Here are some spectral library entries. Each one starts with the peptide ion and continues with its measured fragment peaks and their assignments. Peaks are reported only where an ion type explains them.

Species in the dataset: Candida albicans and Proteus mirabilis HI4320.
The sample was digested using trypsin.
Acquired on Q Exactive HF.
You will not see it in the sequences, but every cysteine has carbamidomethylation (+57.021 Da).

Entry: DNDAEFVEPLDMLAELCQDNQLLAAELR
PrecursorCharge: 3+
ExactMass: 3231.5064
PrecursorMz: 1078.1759
peaks:
  120.081: 21  # imm(F)
  158.092: 14  # y_1-NH3+
  175.119: 59  # y_1+
  183.149: 25  # int(PL-CO)
  187.072: 11  # int(DA)
  201.087: 22  # int(AE)
  201.123: 12  # int(VE-CO)
  211.145: 12  # int(PL)
  229.119: 12  # int(VE)
  230.078: 38  # b_2+
  247.075: 13  # int(DM)
  271.176: 18  # y_2-NH3+
  288.203: 100  # y_2+
  301.116: 11  # int(NDA)
  314.172: 14  # int(LAE)
  316.113: 15  # int(DAE)
  326.171: 78  # int(VEP)
  328.079: 13  # b_3-NH3+
  345.104: 66  # b_3+
  348.154: 14  # int(AEF)
  399.114: 21  # b_4-NH3+
  416.144: 28  # b_4+
  417.246: 36  # y_3+
  457.214: 32  # int(PLDM)
  488.281: 65  # y_4+
  527.179: 12  # b_5-H2O+
  528.160: 24  # b_5-NH3+
  542.297: 13  # y_5-NH3+
  545.187: 35  # b_5+
  559.321: 93  # y_5+
  570.293: 23  # int(PLDML)
  672.404: 54  # y_6+
  692.250: 21  # b_6+
  785.485: 39  # y_7+
  791.319: 15  # b_7+
  913.540: 11  # y_8+
  1027.592: 36  # y_9+
  1142.608: 23  # y_10+
  1270.674: 26  # y_11+
  1430.727: 37  # y_12+
  1543.767: 18  # y_13+
  1672.806: 13  # y_14+
Match probability: 99%

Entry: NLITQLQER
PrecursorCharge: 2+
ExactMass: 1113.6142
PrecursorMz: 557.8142
peaks:
  158.093: 10  # y_1-NH3+
  175.119: 34  # y_1+
  200.139: 100  # a_2+
  228.134: 32  # b_2+
  304.161: 5  # y_2+
  325.188: 5  # int(ITQ-H2O)
  341.218: 12  # b_3+
  343.196: 6  # int(ITQ)
  371.193: 4  # int(LQE)
  415.191: 4  # y_3-NH3+
  432.217: 4  # y_3+
  545.304: 22  # y_4+
  673.364: 15  # y_5+
  774.411: 61  # y_6+
  887.493: 34  # y_7+
Match probability: 99%